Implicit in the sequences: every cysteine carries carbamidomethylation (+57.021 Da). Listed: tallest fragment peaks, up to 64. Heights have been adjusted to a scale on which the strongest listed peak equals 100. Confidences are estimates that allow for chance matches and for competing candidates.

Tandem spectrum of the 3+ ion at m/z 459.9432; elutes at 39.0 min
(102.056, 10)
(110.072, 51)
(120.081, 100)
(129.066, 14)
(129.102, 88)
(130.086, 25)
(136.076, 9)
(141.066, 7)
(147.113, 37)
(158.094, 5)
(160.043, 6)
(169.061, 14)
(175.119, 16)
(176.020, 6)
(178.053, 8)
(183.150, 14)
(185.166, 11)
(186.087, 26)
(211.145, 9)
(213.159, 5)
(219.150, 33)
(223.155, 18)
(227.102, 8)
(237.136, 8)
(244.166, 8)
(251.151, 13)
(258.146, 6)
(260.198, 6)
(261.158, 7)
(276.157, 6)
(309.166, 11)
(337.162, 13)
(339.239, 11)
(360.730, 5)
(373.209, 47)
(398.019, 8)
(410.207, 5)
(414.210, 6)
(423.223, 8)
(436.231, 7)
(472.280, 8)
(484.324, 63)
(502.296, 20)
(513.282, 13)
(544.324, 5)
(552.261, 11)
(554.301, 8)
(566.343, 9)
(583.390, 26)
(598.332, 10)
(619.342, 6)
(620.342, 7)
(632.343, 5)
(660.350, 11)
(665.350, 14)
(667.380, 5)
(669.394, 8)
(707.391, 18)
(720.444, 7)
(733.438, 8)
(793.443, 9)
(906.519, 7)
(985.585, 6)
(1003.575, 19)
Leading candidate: FVKPIKLEFEK (confidence 0.99)
Modifications: none
Molecular formula: C68H108N14O16
Mass error: +0.7 ppm
Share of listed intensity explained: 42%
Backbone bonds with an ion: 9 of 10
Neutral mass: 1376.808 Da
Order taken from the database: F1-V2
Labelled peaks:
102.056: E immonium
120.081: F immonium
129.102: y1-18
130.086: y1-17
147.113: y1
219.150: a2
258.146: y2-18
276.157: y2
339.239: internal KPI
423.223: y3
502.296: y8^2
552.261: y4
566.343: y9^2
665.350: y5
793.443: y6
906.519: y7
985.585: y8-18
1003.575: y8

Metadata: Digestion was done with trypsin. Spectra were recorded on Q Exactive using HCD fragmentation.